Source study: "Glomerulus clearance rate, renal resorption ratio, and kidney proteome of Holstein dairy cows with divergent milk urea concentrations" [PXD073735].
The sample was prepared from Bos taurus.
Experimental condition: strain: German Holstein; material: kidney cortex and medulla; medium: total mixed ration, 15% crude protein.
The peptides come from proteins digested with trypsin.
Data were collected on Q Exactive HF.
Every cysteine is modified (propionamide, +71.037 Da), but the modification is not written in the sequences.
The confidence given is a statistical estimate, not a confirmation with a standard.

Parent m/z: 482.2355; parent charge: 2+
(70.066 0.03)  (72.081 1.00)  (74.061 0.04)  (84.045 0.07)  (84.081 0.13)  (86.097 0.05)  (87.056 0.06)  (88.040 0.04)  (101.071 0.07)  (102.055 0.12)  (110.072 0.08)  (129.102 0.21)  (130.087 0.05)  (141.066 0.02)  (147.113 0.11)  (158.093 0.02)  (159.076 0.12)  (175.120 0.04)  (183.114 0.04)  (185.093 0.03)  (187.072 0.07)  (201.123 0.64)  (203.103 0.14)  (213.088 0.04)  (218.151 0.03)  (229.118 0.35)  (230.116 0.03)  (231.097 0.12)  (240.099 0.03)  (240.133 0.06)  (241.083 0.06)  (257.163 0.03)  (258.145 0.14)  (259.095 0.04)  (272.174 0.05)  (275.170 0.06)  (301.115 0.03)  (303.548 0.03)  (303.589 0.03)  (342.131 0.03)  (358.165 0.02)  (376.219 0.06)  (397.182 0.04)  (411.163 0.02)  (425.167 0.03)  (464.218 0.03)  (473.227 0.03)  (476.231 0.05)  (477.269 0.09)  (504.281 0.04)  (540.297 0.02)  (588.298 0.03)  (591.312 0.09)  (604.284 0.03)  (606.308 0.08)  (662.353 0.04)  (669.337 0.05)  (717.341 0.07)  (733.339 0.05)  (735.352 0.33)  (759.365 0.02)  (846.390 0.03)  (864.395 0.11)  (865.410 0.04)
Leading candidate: VEEETTQK [99%]
Modified residues: none
Formula: C39H66N10O18
Calculated mass: 962.4557 Da
Explained intensity: 75%
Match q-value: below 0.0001
Protein match: Myosin-9 (MYH9, F1MQ37)
Species: Bos taurus
Measured neutral mass: 962.456 Da
Residues the ladder does not order: none
Ion assignments: immonium V (72.081) | a2 (201.123) | b2 (229.118) | y6 (735.352) | y1-H2O (129.102) | y2-NH3 (258.145) | int(TT) (203.103) | immonium K-NH3 (84.081) | immonium E (102.055) | int(ET) (231.097) | y1 (147.113) | y7 (864.395) | y4 (477.269) | y5 (606.308) | y6-H2O (717.341) | immonium E-H2O (84.045) | immonium Q (101.071) | y3 (376.219) | y2 (275.170) | int(EE-H2O) (241.083) | y1-NH3 (130.087) | int(ET-H2O) (213.088) | int(EE) (259.095) | immonium T (74.061) | y2-H2O (257.163) | y7-H2O (846.390) | int(TT-H2O) (185.093) | y5-H2O (588.298) | precursor-H2O 2+ (473.227) | b3 (358.165)